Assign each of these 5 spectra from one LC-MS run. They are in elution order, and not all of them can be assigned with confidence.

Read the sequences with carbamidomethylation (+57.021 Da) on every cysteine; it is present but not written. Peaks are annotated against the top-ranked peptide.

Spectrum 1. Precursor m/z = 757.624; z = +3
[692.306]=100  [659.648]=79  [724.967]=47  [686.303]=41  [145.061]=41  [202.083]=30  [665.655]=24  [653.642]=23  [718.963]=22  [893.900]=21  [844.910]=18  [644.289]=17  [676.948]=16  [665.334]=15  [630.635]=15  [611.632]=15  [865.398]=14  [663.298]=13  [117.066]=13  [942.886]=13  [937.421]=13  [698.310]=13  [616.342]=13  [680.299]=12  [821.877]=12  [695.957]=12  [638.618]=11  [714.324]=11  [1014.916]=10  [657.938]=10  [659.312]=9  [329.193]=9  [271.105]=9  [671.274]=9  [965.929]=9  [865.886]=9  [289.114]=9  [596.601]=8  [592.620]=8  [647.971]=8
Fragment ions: 329.193 (y3 +GPR), 714.324 (y11^2), 145.061 (b2 +SG), 202.083 (b3 +G), 289.114 (b4 +S), 665.334 (y11-H3PO4^2), 942.886 (y16-H3PO4^2), 1014.916 (y18-H3PO4^2), 271.105 (b4-H2O), 117.066 (a2), 724.967 (precursor-H3PO4^3)
Candidates:
1) SGGSGS(+79.97)ESDHTTRS(+79.97)S(+79.97)LRGPR [15%]
2) SGGSGSES(+79.97)DHTTRS(+79.97)S(+79.97)LRGPR [10%]
3) SGGSGS(+79.97)ESDHT(+79.97)TRSS(+79.97)LRGPR [5%]
4) SGGSGS(+79.97)ESDHT(+79.97)TRS(+79.97)SLRGPR [5%]
Too few site-determining ions to place the modification firmly.

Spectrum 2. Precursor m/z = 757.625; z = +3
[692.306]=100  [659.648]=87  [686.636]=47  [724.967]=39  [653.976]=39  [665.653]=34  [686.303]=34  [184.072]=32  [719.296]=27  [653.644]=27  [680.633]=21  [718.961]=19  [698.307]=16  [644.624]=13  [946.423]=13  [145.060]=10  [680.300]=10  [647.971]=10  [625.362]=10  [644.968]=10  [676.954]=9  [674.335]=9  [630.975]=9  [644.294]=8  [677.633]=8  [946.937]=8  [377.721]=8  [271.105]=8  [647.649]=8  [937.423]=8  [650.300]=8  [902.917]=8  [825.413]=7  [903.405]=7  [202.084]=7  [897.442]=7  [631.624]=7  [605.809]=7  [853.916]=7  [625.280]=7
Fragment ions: 605.809 (y10^2), 674.335 (y11^2 +H), 377.721 (y7-H3PO4^2), 902.917 (y16-H3PO4^2), 946.423 (y17-H3PO4^2), 184.072 (b3-H3PO4), 271.105 (b4-H3PO4), 724.967 (precursor-H3PO4^3)
Candidates:
1) S(+79.97)GGSGS(+79.97)ESDHTTRSS(+79.97)LRGPR [10%]
2) S(+79.97)GGSGS(+79.97)ESDHTTRS(+79.97)SLRGPR [10%]
3) S(+79.97)GGSGSES(+79.97)DHTTRSS(+79.97)LRGPR [10%]
4) S(+79.97)GGSGSES(+79.97)DHTTRS(+79.97)SLRGPR [5%]
Too few site-determining ions to place the modification firmly.

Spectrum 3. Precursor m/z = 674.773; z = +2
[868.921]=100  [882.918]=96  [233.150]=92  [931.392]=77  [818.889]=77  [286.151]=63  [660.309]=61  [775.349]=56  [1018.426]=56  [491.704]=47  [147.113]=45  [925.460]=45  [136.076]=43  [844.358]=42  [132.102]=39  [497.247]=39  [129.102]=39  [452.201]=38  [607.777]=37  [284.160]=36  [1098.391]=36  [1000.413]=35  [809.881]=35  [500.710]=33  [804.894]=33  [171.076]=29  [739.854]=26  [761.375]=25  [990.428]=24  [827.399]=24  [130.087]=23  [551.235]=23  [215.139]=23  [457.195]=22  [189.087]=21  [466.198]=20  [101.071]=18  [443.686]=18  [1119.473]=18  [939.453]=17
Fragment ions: 132.102 (y1 +L), 233.150 (y2 +T), 286.151 (b2 +RE), 497.247 (b5 +PGG), 660.309 (b6 +Y), 215.139 (y2-H2O), 844.358 (b8-H3PO4), 931.392 (b9-H3PO4), 466.198 (b9-H3PO4^2), 1018.426 (b10-H3PO4), 1098.391 (b10-H2O), 1119.473 (b11-H3PO4), 171.076 (int ST-H2O), 189.087 (int ST), 136.076 (imm(Y))
Candidates:
1) REPGGYDS(+79.97)SSTL [90%]
2) REPGGYDSS(+79.97)STL [10%]
Too few site-determining ions to place the modification firmly.
Elemental formula: C52H82N15O25P | Bond coverage: 5 of 11 | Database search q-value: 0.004 | Taxon: Homo sapiens | Peptide ends: one end was not made by the enzyme | Order not fixed by the main ion series: R1-E2, P3-G5, D7-S10

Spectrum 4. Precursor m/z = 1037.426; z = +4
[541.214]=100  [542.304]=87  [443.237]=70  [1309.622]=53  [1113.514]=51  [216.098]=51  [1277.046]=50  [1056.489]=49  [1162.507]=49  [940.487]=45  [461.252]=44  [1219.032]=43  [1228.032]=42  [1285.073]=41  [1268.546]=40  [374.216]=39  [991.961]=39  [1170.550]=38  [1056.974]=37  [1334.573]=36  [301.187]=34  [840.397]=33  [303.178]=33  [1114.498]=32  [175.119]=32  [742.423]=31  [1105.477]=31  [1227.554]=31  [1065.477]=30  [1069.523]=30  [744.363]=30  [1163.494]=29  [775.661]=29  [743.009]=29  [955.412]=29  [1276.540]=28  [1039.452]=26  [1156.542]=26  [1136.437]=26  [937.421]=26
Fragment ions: 175.119 (y1 +R), 303.178 (y2 +Q), 374.216 (y3 +A), 541.214 (y4 +S(+79.97)), 840.397 (y7 +SLV), 955.412 (y8 +D), 1136.437 (y9 +T(+79.97)), 216.098 (b3 +TGG), 744.363 (b8), 1309.622 (b13), 1105.477 (b22^2), 1162.507 (b23^2 +N), 1219.032 (b24^2 +L), 1276.540 (b25^2 +D), 443.237 (y4-H3PO4), 542.304 (y5-H3PO4), 742.423 (y7-H3PO4), 937.421 (y8-H2O), 1268.546 (y11-H3PO4), 991.961 (b21-H3PO4^2), 1056.489 (b22-H3PO4^2), 1113.514 (b23-H3PO4^2), 1227.554 (b25-H3PO4^2), 1277.046 (b25^2 M+1)
Candidates:
1) TGGIGDSRPPSFHPHAGGGS(+79.97)QENLDNDTET(+79.97)DSLVS(+79.97)AQR [70%]

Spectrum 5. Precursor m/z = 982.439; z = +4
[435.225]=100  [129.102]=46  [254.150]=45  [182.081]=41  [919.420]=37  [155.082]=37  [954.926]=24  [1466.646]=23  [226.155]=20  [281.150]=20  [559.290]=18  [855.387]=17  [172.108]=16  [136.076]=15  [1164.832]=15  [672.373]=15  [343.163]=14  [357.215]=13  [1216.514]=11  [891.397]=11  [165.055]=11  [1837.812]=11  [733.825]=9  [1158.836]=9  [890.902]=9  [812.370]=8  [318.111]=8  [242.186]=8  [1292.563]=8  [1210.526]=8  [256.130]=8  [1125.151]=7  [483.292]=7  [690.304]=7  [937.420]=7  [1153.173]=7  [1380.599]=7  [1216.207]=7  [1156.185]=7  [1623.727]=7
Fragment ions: nothing assigned
Candidates: no peptide assigned

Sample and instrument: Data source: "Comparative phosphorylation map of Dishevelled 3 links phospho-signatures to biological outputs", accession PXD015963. The sample analysed here came from Homo sapiens. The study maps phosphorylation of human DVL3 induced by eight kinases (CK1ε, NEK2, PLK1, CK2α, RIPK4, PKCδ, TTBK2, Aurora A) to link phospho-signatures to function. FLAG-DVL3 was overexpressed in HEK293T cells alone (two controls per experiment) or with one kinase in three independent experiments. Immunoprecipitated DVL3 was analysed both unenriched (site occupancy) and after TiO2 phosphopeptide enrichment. Experimental condition: strain: HEK293T; material: cells, anti-FLAG immunoprecipitate (DVL3 gel band); genotype: FLAG-DVL3 overexpression; treatment: TTBK2 co-expression; extract: TiO2 phosphopeptide enrichment. Peptides were produced with trypsin as the protease. The fragmentation method was HCD, and the measurements were made on LTQ Orbitrap Elite.